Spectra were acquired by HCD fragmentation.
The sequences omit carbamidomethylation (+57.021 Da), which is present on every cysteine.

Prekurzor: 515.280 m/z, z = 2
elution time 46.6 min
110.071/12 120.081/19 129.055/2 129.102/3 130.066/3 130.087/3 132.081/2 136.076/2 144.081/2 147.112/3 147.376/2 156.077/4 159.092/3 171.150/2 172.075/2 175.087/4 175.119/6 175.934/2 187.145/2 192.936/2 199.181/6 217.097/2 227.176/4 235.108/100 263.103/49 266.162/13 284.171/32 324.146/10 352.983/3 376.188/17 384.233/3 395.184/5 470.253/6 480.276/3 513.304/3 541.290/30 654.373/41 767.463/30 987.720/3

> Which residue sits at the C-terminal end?
Lysine [K].

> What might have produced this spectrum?
DFLLAWHK
Match probability: 99%

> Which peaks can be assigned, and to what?
110.071: immonium H, 120.081: immonium F, 129.102: y1-H2O, 130.087: y1-NH3, 147.112: y1, 159.092: immonium W, 199.181: int LL-CO, 227.176: int LL, 235.108: a2, 263.103: b2, 266.162: y2-H2O, 284.171: y2, 324.146: int WH, 376.188: b3, 384.233: y6(2+), 395.184: int AWH, 470.253: y3, 541.290: y4, 654.373: y5, 767.463: y6

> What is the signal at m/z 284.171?
The peak at m/z 284.171 is the ion y2, which here means the last 2 residues (HK), charge 1+.

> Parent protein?
Ribonuclease P protein subunit p40 (RPP40, O75818), residues 178 to 185.